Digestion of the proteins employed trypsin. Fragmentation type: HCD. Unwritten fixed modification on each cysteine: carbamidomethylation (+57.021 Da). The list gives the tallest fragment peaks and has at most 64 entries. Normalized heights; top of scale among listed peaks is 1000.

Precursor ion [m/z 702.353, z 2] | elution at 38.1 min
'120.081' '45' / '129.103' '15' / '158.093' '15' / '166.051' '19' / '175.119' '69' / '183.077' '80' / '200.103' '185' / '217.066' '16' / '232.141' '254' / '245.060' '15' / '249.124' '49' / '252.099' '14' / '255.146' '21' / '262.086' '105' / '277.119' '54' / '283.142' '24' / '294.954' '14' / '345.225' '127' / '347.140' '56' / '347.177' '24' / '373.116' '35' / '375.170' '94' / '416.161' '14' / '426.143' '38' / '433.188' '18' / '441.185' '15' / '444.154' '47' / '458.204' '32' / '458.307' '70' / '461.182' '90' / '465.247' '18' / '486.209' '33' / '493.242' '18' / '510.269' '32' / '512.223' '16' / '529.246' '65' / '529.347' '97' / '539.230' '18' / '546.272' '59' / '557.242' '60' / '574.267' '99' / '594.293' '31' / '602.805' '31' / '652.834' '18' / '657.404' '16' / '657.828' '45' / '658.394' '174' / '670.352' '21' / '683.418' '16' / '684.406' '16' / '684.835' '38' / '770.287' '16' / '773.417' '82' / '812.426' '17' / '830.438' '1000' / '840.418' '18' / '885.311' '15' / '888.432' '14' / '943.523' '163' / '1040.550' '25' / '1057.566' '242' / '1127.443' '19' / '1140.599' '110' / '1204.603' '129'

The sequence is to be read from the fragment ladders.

The precursor ion (m/z 702.353, charge 2+) has a neutral mass of 1402.691 Da.

y ions read from the C-terminal end; the starting point is water plus a proton (19.018):
y1 175.119: +156.101 = R
y2 232.141: +57.022 = G
y3 345.225: +113.084 = L/I
y4 458.307: +113.082 = L/I
y5 529.347: +71.040 = A
y6 658.394: +129.047 = E
y7 773.417: +115.023 = D
y8 830.438: +57.021 = G
y9 943.523: +113.085 = L/I
y10 1057.566: +114.043 = N
y11 1204.603: +147.037 = M(+15.99)
Gap between the last y ion and the whole peptide (MH+): 199.10 = a gap that could be A + Q

b series (read from the N-terminus; start 1.007, a proton):
b2 200.103: +199.096 = a gap that could be A + Q
b3 347.140: +147.037 = M(+15.99)
b4 461.182: +114.042 = N
b5 574.267: +113.085 = L/I

So far the sequence reads {199.096}M[+15.9949]NLGDEALLGR, with masses in place of the unread parts. Each L may be isoleucine.

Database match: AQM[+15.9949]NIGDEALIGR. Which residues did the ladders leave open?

AQ weighs 199.096, for the gap of 199.096.
Total: 1402.687 Da calculated, 1402.691 Da from the precursor.

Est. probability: 99%
Matched peaks:
| m/z | ion |
|---|---|
| 158.093 | y1-NH3 |
| 175.119 | y1 |
| 183.077 | b2-NH3 |
| 200.103 | b2 |
| 232.141 | y2 |
| 262.086 | internal M[+15.9949]N |
| 283.142 | b3-CH4SO |
| 345.225 | y3 |
| 347.140 | b3 |
| 375.170 | internal M[+15.9949]NI |
| 433.188 | a4 |
| 444.154 | b4-NH3 |
| 458.307 | y4 |
| 461.182 | b4 |
| 510.269 | b5-CH4SO |
| 529.347 | y5 |
| 546.272 | a5 |
| 557.242 | b5-NH3 |
| 574.267 | b5 |
| 594.293 | y11-NH3^2 |
| 602.805 | y11^2 |
| 657.828 | y12-H2O^2 |
| 658.394 | y6 |
| 670.352 | p-CH4SO^2 |
| 773.417 | y7 |
| 812.426 | y8-H2O |
| 830.438 | y8 |
| 943.523 | y9 |
| 1057.566 | y10 |
| 1140.599 | y11-CH4SO |
| 1204.603 | y11 |